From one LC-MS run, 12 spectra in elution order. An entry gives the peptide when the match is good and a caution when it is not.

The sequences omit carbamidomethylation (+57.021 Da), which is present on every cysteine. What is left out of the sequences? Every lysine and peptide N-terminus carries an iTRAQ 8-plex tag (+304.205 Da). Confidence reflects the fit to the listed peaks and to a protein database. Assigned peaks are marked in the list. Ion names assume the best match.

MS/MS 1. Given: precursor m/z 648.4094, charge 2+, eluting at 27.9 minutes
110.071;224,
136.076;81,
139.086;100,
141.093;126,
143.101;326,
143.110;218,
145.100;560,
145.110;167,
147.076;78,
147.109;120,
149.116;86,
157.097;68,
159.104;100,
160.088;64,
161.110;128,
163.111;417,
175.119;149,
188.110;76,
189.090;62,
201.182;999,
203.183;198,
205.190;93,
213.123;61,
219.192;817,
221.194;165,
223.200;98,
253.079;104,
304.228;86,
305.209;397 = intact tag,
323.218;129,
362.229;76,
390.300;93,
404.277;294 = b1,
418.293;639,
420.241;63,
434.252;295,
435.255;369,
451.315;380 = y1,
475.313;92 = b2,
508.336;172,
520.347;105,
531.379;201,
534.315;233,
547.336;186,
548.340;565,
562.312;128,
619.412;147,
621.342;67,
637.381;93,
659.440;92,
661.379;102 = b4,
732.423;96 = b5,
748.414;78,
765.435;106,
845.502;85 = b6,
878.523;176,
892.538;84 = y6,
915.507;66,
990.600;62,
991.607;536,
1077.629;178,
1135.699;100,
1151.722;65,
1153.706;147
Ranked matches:
- VAADAIK - leaning

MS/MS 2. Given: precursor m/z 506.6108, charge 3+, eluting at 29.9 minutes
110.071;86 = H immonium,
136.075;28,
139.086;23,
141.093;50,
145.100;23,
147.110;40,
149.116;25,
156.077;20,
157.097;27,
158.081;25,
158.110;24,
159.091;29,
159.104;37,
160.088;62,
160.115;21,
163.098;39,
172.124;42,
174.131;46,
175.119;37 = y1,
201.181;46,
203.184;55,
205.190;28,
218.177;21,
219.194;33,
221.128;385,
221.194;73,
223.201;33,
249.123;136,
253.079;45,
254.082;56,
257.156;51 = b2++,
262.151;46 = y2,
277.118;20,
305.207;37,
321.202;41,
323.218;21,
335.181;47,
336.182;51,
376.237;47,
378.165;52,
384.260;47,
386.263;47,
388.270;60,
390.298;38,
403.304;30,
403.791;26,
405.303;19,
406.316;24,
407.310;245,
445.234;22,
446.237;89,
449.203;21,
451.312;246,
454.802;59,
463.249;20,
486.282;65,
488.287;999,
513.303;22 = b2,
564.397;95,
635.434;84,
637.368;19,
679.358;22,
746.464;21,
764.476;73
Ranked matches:
- AHVTLSDIDSR - tentative

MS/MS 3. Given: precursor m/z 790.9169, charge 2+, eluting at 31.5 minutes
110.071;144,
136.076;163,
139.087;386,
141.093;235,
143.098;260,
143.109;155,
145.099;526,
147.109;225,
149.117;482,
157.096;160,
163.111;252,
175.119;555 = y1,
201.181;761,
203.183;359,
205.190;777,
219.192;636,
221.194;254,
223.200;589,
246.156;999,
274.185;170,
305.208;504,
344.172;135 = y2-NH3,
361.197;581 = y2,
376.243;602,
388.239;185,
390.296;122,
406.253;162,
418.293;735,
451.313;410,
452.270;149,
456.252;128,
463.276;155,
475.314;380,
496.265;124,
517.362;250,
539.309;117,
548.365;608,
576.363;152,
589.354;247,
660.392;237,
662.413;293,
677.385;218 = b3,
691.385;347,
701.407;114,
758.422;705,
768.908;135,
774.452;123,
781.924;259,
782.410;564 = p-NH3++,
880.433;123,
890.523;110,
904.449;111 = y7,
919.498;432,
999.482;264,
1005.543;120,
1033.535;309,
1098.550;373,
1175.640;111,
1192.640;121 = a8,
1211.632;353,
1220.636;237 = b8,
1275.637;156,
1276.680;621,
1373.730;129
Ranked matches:
- RTDELATEWR - fairly confident
Molecular formula: C61[13C]7H109N20[15N]O22 | Calculated mass: 1579.8261 Da | Matched intensity: 12% | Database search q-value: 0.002

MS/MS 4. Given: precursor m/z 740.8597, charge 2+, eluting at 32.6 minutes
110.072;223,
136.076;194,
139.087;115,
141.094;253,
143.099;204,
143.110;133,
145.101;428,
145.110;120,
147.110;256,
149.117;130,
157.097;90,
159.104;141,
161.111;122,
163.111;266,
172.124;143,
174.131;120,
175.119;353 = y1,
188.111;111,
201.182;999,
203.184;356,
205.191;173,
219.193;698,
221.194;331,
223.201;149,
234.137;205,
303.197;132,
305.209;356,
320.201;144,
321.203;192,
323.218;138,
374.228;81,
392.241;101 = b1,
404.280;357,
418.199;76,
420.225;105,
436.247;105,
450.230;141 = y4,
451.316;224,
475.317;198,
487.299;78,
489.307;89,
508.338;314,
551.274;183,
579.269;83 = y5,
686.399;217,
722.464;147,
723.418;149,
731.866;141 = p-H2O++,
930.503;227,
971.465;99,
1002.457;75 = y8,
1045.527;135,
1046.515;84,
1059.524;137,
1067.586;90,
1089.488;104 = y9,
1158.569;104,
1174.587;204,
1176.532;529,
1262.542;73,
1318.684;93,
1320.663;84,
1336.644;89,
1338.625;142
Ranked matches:
- SSFFEESSTR - fairly confident
Molecular formula: C57[13C]7H97N16[15N]O23 | Calculated mass: 1479.7148 Da | Matched intensity: 8% | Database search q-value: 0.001 | Source protein: Putative basement membrane-specific heparan sulfate proteoglycan core protein isoform X11 (C7M84_005268, A0A3R7SUV3)

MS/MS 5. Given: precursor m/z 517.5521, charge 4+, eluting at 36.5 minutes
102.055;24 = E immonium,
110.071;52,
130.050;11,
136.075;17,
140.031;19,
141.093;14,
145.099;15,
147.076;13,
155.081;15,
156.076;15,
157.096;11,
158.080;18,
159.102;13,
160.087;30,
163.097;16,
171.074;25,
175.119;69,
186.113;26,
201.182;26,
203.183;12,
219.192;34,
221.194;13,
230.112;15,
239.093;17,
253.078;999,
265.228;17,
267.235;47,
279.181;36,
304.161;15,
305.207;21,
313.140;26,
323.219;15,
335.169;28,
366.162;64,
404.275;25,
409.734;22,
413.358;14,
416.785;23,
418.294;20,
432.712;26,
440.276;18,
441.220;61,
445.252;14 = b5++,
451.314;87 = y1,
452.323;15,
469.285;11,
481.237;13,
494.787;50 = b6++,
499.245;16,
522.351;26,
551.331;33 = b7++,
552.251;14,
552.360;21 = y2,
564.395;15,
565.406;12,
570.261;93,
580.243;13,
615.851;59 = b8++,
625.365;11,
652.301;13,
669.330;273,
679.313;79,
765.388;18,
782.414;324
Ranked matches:
- REGEIVLEVGETK - fairly confident
Molecular formula: C76[13C]14H155N23[15N]2O29 | Calculated mass: 2066.1833 Da | Matched intensity: 9% | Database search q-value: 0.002 | Source protein: protein-glutamine gamma-glutamyltransferase (B6CGM1)

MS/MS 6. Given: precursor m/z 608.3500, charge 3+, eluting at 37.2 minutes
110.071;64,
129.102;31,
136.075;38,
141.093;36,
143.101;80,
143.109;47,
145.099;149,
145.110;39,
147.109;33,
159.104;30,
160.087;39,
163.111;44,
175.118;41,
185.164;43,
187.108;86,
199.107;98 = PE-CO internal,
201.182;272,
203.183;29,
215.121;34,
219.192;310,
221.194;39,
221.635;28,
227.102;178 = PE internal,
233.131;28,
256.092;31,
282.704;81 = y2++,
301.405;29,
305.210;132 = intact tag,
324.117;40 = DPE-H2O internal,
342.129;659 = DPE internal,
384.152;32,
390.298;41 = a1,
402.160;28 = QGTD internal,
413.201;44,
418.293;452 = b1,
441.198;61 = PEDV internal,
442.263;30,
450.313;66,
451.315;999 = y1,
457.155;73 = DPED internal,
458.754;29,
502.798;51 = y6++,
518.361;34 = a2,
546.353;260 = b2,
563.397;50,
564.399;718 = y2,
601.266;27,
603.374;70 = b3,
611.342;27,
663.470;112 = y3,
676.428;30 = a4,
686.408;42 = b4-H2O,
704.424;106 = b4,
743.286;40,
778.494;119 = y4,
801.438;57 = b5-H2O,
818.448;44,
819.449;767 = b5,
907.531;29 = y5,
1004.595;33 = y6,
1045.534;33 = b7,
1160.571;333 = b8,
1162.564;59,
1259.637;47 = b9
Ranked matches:
- LQGTDPEDVIK - confident
Molecular formula: C66[13C]14H135N19[15N]2O26 | Calculated mass: 1822.0298 Da | Matched intensity: 74% | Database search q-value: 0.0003 | Source protein: Putative myosin regulatory light chain 2 smooth muscle (C7M84_016912, A0A423SLL0)

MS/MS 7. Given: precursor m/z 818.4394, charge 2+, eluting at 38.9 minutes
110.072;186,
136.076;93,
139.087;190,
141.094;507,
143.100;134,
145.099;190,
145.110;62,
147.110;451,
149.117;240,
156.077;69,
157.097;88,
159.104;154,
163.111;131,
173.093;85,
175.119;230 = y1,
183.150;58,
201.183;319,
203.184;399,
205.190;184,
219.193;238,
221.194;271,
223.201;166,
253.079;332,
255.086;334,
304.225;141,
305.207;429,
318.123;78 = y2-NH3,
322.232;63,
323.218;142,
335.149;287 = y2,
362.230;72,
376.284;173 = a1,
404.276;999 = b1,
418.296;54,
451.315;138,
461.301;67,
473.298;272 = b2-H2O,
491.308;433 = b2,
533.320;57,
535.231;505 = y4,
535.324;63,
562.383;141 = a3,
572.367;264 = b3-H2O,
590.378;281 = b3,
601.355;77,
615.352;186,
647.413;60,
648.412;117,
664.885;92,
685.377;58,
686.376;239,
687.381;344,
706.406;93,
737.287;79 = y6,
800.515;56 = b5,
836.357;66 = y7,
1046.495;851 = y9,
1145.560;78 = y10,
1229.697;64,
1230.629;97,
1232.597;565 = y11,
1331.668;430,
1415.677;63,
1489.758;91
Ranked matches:
- VSVPIVSDAECR - confident
Molecular formula: C62[13C]7H118N19[15N]O23S | Calculated mass: 1634.8605 Da | Matched intensity: 40% | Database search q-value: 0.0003

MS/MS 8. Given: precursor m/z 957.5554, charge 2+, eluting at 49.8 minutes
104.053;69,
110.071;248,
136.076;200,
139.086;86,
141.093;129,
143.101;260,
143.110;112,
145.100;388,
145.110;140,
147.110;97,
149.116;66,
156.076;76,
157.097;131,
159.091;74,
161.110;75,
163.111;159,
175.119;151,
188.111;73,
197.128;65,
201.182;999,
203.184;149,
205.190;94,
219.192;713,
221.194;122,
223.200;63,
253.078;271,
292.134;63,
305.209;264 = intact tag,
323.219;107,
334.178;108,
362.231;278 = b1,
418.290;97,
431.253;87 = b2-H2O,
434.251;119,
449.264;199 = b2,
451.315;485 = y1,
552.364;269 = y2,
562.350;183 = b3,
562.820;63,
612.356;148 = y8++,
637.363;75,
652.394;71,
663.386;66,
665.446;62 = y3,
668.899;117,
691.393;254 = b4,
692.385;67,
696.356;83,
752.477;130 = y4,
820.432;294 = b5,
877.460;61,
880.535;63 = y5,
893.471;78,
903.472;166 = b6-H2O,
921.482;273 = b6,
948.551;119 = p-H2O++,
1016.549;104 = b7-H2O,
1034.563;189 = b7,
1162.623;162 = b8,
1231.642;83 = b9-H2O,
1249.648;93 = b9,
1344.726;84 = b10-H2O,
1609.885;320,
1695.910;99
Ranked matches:
- GSLEETIQSLTK - confident
Molecular formula: C69[13C]14H144N20[15N]2O28 | Calculated mass: 1913.0931 Da | Matched intensity: 38% | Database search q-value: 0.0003 | Source protein: Protein lava lamp (C7M84_006268, A0A423TFB8)

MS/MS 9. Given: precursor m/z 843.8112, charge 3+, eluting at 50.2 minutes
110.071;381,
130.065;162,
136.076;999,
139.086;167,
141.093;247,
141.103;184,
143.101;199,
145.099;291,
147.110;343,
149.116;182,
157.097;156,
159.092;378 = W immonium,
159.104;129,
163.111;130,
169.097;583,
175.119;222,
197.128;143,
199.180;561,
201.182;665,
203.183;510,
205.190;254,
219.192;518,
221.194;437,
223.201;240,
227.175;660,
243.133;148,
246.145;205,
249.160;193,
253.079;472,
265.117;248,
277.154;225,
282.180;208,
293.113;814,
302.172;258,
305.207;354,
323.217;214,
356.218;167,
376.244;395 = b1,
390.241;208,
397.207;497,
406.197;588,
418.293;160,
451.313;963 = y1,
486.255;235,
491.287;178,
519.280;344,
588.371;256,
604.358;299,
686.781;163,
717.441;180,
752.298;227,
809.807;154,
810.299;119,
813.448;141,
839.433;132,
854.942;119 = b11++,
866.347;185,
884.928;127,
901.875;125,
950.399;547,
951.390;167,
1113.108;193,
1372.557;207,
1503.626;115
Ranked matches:
- AWLTEEREEFLVATVK - tentative

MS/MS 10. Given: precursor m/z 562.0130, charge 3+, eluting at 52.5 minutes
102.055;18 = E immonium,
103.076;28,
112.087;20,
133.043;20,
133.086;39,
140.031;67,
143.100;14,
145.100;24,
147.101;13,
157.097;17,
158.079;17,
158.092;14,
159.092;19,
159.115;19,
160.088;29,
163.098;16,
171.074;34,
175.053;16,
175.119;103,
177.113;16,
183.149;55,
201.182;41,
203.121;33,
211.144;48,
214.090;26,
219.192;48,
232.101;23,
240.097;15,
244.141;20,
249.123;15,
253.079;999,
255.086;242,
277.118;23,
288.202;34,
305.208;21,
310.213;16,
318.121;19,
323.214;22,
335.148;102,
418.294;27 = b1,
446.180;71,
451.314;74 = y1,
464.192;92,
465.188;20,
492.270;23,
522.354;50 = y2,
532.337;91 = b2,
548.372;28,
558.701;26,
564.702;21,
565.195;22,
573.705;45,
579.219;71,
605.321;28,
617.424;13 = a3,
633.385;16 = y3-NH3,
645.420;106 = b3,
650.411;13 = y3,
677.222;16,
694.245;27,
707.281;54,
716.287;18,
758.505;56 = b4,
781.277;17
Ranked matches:
- INLIFEQAK - fairly confident
Molecular formula: C64[13C]14H130N18[15N]2O20 | Calculated mass: 1683.0181 Da | Matched intensity: 14% | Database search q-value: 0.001 | Source protein: PH domain-containing protein (C7M84_011497, A0A423T189)

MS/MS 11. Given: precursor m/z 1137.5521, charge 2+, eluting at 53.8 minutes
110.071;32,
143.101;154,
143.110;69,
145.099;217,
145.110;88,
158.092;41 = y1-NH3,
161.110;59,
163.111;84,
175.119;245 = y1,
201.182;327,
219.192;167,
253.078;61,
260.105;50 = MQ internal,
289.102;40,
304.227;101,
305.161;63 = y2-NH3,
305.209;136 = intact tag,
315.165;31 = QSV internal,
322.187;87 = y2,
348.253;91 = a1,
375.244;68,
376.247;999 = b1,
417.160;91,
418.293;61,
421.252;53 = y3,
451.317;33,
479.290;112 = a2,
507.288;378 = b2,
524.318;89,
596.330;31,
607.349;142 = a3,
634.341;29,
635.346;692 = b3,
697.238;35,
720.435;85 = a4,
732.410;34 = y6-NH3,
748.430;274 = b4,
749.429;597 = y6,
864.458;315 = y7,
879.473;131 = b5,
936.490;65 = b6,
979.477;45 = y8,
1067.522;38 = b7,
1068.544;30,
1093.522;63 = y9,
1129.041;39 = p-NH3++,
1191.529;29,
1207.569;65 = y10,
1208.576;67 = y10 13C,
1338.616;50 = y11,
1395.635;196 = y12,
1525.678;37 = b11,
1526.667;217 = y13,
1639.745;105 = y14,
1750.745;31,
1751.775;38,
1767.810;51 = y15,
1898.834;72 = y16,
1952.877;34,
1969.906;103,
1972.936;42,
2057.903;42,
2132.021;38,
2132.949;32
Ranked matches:
- AMQIMGMNNDDIQSVFR - confident
Molecular formula: C88[13C]7H156N27[15N]O30S3 | Calculated mass: 2273.0909 Da | Matched intensity: 72% | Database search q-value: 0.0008 | Source protein: Putative myosin heavy chain, non-muscle-like (C7M84_023302, A0A3R7MQU7)

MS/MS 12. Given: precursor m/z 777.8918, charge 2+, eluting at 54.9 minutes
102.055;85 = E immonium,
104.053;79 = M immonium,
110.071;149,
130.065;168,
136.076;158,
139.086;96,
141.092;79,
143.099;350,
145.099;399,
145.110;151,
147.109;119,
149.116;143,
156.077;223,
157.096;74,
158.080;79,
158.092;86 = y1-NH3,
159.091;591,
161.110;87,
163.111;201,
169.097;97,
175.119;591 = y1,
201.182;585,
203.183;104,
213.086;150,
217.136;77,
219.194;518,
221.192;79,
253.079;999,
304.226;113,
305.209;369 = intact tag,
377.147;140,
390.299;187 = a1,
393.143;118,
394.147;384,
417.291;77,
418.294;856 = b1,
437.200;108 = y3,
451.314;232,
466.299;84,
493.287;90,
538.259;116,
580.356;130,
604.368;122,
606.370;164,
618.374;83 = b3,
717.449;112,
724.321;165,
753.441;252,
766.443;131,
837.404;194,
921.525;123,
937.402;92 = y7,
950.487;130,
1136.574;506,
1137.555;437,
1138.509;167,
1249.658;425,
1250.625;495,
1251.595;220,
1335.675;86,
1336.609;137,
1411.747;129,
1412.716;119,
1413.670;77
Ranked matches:
- LAELEEEMMR - fairly confident
Molecular formula: C58[13C]7H111N16[15N]O22S2 | Calculated mass: 1553.7736 Da | Matched intensity: 18% | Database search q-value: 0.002 | Source protein: LIM zinc-binding domain-containing protein (C7M84_021235, A0A3R7MKE3)

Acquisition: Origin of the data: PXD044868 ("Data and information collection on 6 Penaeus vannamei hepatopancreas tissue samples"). Biological source: Penaeus vannamei. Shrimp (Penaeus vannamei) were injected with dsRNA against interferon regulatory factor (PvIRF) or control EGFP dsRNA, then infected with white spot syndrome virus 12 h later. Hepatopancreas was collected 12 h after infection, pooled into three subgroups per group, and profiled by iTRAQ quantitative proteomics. Sample details: material: hepatopancreas; treatment: white spot syndrome virus infection; time: 12 h post infection. Proteins were proteolysed with trypsin. Spectra were acquired on Q Exactive HF.